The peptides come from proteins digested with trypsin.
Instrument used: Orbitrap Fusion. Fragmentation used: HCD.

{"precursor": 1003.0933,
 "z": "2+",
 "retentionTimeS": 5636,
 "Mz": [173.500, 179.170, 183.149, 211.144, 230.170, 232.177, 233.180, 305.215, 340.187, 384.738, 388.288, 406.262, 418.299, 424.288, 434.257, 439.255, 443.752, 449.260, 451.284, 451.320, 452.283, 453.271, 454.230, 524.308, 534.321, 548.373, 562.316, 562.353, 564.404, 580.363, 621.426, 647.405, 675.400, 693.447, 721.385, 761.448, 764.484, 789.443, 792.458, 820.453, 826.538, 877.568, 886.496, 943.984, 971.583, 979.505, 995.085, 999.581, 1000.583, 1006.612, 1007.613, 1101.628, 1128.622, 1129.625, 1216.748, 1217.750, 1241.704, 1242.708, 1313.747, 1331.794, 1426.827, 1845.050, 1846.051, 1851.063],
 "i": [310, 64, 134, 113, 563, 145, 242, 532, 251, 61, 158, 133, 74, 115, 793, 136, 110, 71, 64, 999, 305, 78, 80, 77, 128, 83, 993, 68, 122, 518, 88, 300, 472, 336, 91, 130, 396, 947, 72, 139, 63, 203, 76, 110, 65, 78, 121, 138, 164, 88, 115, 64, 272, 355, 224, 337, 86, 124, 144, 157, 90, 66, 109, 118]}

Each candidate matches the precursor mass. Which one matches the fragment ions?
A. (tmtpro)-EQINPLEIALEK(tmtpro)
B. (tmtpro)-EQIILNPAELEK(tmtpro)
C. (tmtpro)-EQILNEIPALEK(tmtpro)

(A)
The counts of b and y ions that match are 15 for A, 6 for B and 8 for C.

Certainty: 0.99
Peaks accounted for: 451.32 = y1 | 562.32 = b2 | 789.44 = b4 | 434.26 = b1 | 305.22 = whole tag | 580.36 = y2 | 675.40 = b3 | 764.48 = y4 | 1129.63 = b7 isotope | 1217.75 = y8 isotope | 693.45 = y3 | 647.41 = a3 | 1128.62 = b7 | 340.19 = PLE internal | 1216.75 = y8 | 877.57 = y5 | 1000.58 = b6 isotope | 999.58 = b6 | 183.15 = PL-CO internal | 406.26 = a1 | 761.45 = a4 | 534.32 = a2 | 1242.71 = b8 isotope | 211.14 = PL internal | 1006.61 = y6 | 1241.70 = b8 | 454.23 = NPLE internal | 453.27 = PLEI internal | 524.31 = PLEIA internal | 886.50 = b5 | 562.35 = y2-H2O | 971.58 = a6